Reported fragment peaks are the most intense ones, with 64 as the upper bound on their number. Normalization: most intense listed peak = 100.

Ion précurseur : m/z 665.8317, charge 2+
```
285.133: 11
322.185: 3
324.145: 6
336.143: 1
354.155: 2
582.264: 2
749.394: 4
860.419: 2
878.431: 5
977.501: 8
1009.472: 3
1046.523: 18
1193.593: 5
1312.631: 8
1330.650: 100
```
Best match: HFS(-18.01)VEGQLEFR (very likely, 90%)
PTMs: dehydration on S3; Chemical formula: C61H87N17O17; Calculated mass: 1329.6466 Da; Error: +1.7 ppm; Intensity explained: 92%; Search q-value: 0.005
Peak annotations:
285.133: b2
322.185: y2
336.143: b3-H2O
354.155: b3
582.264: b5
749.394: y6
860.419: y7-H2O
878.431: y7
977.501: y8
1009.472: b9
1046.523: y9
1193.593: y10
1330.650: precursor

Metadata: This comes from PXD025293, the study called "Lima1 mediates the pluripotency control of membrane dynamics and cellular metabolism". The analysed material came from Mus musculus. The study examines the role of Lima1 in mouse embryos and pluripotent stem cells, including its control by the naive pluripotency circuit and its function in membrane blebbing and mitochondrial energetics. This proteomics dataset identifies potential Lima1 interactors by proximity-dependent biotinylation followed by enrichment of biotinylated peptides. Proteolysis was carried out with trypsin. Tandem mass spectra were obtained on timsTOF Pro. Fragment peaks have been charge-reduced to 1+ wherever their charge could be determined.